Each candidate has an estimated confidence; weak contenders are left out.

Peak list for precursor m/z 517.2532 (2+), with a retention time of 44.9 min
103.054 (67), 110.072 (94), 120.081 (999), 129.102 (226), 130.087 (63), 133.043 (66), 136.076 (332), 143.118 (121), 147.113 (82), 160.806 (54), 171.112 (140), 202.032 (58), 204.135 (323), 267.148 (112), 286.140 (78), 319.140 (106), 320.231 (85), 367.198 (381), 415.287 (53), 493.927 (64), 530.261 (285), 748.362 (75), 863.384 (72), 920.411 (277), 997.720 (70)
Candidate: LGDAFYYGK
Estimated confidence: 0.99
Also possible: none close
PTMs: none
Monoisotopic mass: 1032.4916 Da
Precursor error: +0.2 ppm
Share of listed intensity explained: 79%
Bond coverage: 7 of 8
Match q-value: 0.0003
Measured neutral mass: 1032.492 Da
Peak assignments:
120.081,immonium F
129.102,y1-H2O
130.087,y1-NH3
136.076,immonium Y
143.118,a2
147.113,y1
171.112,b2
204.135,y2
286.140,b3
367.198,y3
530.261,y4
748.362,y6
920.411,y8

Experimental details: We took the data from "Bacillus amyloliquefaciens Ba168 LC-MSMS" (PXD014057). The specimen is from Bacillus amyloliquefaciens. Sample details: strain: Ba168 (CGMCC 6462); material: culture supernatant proteins; medium: inorganic nitrogen medium (glucose, ammonium sulfate); time: 72 h; extract: ammonium sulfate precipitate, tryptic digest. Digested with trypsin. Instrument: Q Exactive.